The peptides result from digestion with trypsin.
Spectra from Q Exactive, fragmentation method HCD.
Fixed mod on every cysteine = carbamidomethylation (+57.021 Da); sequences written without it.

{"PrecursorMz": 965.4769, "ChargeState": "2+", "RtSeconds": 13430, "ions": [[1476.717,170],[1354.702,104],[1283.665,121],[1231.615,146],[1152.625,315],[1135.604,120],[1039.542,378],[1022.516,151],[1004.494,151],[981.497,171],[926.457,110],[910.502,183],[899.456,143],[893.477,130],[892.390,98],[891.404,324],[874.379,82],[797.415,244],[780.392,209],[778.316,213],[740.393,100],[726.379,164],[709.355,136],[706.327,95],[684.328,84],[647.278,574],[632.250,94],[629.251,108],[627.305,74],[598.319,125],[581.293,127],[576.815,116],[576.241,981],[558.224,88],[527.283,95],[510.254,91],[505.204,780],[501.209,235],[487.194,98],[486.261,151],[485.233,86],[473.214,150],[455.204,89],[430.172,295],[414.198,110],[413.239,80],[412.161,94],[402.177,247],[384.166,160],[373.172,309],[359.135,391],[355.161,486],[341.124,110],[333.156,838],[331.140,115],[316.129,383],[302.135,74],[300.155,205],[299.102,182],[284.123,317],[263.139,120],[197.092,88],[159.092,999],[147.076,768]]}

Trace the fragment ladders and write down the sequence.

Precursor m/z 965.4769 at 2+ works out to 1928.939 Da neutral mass.

y-ion ladder, read starting at the C-terminus, from H2O plus a proton (19.018):
y1 147.076: +128.058 = Q
y2 333.156: +186.080 = W
y4 505.204: +172.048 = tentatively D + G, order unknown
y5 576.241: +71.037 = A
y6 647.278: +71.037 = A
y7 778.316: +131.038 = M
y8 891.404: +113.088 = L/I
Spacing between the final y ion and MH+: 1038.54 = a gap (residues unknown)

b-ion series, N-terminus onward, starting at 1.007 (a proton):
b ion 300.155: +299.148 = tentatively L/I + W, order unknown
b ion 413.239: +113.084 = L/I
b ion 527.283: +114.044 = N
b ion 598.319: +71.036 = A
b ion 726.379: +128.060 = Q
b ion 797.415: +71.036 = A
b ion 910.502: +113.087 = L/I
b ion 1039.542: +129.040 = E
b ion 1152.625: +113.083 = L/I
b ion 1283.665: +131.040 = M
b ion 1354.702: +71.037 = A

From these steps alone: [gap 299.148]LNAQALELMAA[gap 172.048]WQ. Any L could be I.

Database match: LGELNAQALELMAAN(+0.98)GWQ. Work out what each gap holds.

299.148 = LGE (calculated 299.148)
172.048 = N(+0.98)G (calculated 172.048)
Peptide mass: 1928.930 Da (calculated).

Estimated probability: 0.95
Peak annotations: 147.08 = y1, 333.16 = y2, 505.20 = y4, 576.24 = y5, 647.28 = y6, 778.32 = y7, 891.40 = y8, 300.16 = b3, 413.24 = b4, 527.28 = b5, 598.32 = b6, 726.38 = b7, 797.42 = b8, 910.50 = b9, 1039.54 = b10, 1152.63 = b11, 1283.67 = b12, 1354.70 = b13, 316.13 = y2-17, 487.19 = y4-18, 874.38 = y8-17, 510.25 = b5-17, 581.29 = b6-17, 709.36 = b7-17, 780.39 = b8-17, 893.48 = b9-17, 1022.52 = b10-17, 1135.60 = b11-17, 359.14 = int. N(+0.98)GW, 414.20 = int. GELN, 430.17 = int. AN(+0.98)GW, 159.09 = imm(W)